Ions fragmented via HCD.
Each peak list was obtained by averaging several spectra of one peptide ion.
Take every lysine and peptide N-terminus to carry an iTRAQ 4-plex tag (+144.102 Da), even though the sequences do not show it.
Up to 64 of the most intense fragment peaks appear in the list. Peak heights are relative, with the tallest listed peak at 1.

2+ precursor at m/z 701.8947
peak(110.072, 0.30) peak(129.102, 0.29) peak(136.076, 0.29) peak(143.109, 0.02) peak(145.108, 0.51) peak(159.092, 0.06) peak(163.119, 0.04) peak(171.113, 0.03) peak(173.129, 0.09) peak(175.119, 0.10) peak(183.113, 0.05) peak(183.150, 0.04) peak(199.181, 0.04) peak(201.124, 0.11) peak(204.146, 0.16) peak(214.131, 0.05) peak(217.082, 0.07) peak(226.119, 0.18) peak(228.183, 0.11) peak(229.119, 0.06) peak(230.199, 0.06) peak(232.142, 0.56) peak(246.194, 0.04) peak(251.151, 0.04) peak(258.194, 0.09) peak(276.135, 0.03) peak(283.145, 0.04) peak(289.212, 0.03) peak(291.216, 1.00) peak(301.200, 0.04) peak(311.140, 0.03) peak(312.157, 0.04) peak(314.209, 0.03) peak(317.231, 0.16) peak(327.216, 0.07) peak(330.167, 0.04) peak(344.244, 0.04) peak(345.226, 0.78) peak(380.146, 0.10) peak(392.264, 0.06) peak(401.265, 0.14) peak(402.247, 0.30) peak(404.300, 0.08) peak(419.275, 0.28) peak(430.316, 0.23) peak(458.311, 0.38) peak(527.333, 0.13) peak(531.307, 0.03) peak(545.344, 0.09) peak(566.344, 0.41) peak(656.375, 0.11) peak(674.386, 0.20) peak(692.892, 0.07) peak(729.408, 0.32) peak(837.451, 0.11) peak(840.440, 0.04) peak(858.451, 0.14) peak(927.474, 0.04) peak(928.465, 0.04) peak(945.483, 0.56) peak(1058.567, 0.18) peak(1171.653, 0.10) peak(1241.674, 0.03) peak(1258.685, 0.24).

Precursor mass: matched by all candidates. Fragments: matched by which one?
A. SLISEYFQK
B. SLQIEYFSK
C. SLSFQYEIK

A
Totals of matched b and y ions: 14 for A, 5 for B and 6 for C.

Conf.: confident, 99%
Assigned peaks: 136.076 Y immonium, 145.108 tag ion, 173.129 internal-IS-CO, 183.113 internal-IS-H2O, 201.124 internal-IS, 204.146 a_1, 217.082 internal-SE, 232.142 b_1, 276.135 internal-FQ, 283.145 internal-YF-CO, 291.216 y_1, 311.140 internal-YF, 312.157 internal-ISE-H2O, 314.209 internal-LIS, 317.231 a_2, 327.216 b_2-H2O, 330.167 internal-ISE, 345.226 b_2, 380.146 internal-SEY, 401.265 y_2-H2O, 402.247 y_2-NH3, 419.275 y_2, 430.316 a_3, 458.311 b_3, 527.333 b_4-H2O, 545.344 b_4, 566.344 y_3, 656.375 b_5-H2O, 674.386 b_5, 692.892 parent-H2O²⁺, 729.408 y_4, 837.451 b_6, 840.440 y_5-H2O, 858.451 y_5, 927.474 y_6-H2O, 928.465 y_6-NH3, 945.483 y_6, 1058.567 y_7, 1171.653 y_8